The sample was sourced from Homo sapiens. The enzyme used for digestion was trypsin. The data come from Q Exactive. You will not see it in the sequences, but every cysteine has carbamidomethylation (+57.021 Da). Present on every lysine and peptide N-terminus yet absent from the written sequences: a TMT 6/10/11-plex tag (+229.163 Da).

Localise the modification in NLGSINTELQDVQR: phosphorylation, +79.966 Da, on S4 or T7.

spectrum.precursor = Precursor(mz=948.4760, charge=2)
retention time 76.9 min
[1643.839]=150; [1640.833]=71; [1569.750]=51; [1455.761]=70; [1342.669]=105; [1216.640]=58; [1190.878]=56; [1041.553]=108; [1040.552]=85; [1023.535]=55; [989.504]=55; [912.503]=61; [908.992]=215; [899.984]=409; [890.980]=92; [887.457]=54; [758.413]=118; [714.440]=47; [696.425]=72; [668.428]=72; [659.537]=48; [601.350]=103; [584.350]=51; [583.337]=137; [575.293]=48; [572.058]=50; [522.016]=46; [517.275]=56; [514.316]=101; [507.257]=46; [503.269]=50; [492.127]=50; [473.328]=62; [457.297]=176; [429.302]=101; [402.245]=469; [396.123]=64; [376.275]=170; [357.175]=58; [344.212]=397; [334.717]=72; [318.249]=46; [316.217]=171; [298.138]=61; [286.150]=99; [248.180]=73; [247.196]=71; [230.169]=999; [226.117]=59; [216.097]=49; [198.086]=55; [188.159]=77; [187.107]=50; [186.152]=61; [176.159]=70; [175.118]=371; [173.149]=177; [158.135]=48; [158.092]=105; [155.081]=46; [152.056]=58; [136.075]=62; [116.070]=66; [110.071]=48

Putting the modification on T7 matches b4 at 601.350 and b5 at 714.440; putting it on S4 does not. The site turns out to be T7: NLGSINT(ph)ELQDVQR.

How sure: probable
Matched peaks:
whole tag: 230.169
y3: 402.245
b1: 344.212
y1: 175.118
b2: 457.297
a1: 316.217
b4-H2O: 583.337
y6: 758.413
b8-H3PO4 isotope: 1041.553
y1-NH3: 158.092
b4: 601.350
b3: 514.316
a2: 429.302
y2-NH3: 286.150
b8-H3PO4: 1040.552
b5-H2O: 696.425
LQD internal: 357.175
y4: 517.275
y7: 887.457
b5: 714.440